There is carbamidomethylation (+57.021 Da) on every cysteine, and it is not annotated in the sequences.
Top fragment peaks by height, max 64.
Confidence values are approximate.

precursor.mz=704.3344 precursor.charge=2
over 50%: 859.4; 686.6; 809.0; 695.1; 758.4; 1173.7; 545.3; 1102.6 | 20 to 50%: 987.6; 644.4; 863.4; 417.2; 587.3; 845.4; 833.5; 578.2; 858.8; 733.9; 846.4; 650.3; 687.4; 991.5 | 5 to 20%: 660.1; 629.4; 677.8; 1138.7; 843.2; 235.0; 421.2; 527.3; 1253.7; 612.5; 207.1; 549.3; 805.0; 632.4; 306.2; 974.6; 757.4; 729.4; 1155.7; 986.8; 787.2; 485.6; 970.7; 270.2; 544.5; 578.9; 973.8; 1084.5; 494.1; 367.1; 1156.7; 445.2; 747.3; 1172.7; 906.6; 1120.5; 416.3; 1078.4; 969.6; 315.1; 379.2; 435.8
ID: SFADQTNVQFDK[Label:13C(6)15N(2)]
How sure: high, 99%
Lower-ranked matches: none found
Mods: a heavy SILAC label on K12; Monoisotopic mass: 1406.6558 Da; Intensity explained: 58%; Backbone bonds with an ion: 10 of 11; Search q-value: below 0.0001; From protein: Chromosome partition protein Smc (smc, A0A0H3K892); Neutral mass: 1406.654 Da; Residues whose order the peaks leave open: S1-F2
Explained peaks:
a2+ 207.1
b2+ 235.0
y2+ 270.2
b3+ 306.2
y3+ 417.2
b4+ 421.2
y4-H2O+ 527.3
y4+ 545.3
b5+ 549.3
y10++ 587.3
y5+ 644.4
b6+ 650.3
prec-H2O++ 695.1
b7-NH3+ 747.3
y6+ 758.4
b8-H2O+ 845.4
y7+ 859.4
b8+ 863.4
y8-H2O+ 969.6
y8+ 987.6
b9+ 991.5
y9-H2O+ 1084.5
y9+ 1102.6
b10-H2O+ 1120.5
b10+ 1138.7
y10+ 1173.7
b11+ 1253.7

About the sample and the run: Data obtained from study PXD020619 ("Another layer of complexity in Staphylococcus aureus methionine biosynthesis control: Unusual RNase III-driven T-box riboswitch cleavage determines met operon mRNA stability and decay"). Organism: Staphylococcus aureus subsp. aureus str. Newman. Recorded for this sample: strain: Newman; material: cells; medium: chemically defined medium without methionine; treatment: methionine addition after methionine deprivation; dose: 10 mM methionine. Proteolysis was carried out with trypsin. Low-resolution MS/MS; allow 0.5 m/z on fragment masses.